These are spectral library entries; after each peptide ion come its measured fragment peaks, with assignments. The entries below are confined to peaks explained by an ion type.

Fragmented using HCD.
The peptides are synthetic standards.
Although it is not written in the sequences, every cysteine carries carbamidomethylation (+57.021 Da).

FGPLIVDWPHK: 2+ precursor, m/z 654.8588
• 120.081: 30 F immonium
• 129.103: 14 y(1)-H2O
• 130.086: 8 y(1)-NH3
• 147.113: 15 y(1)
• 155.082: 13 int(GP)
• 177.102: 6 a(2)
• 183.149: 49 int(PL-CO)
• 185.165: 16 int(IV-CO)
• 199.180: 8 int(LI-CO)
• 205.098: 7 b(2)
• 211.144: 43 int(PL)
• 213.159: 7 int(IV)
• 227.175: 5 int(LI)
• 235.119: 22 int(PH)
• 266.161: 9 y(2)-H2O
• 268.166: 24 int(GPL)
• 284.171: 27 y(2)
• 302.150: 30 b(3)
• 324.229: 14 int(PLI)
• 381.223: 76 y(3)
• 387.240: 36 a(4)
• 415.235: 20 b(4)
• 423.299: 4 int(PLIV)
• 500.323: 17 a(5)
• 528.318: 10 b(5)
• 538.322: 6 int(PLIVD)
• 549.294: 5 y(4)-H2O
• 550.280: 4 y(4)-NH3
• 552.814: 33 y(9)++
• 567.304: 43 y(4)
• 581.327: 9 y(10)++
• 682.331: 32 y(5)
• 763.389: 7 y(6)-H2O
• 781.399: 100 y(6)
• 876.467: 5 y(7)-H2O
• 894.484: 85 y(7)
• 1007.570: 25 y(8)
• 1104.626: 6 y(9)
• 1161.639: 6 y(10)
Match probability: 99%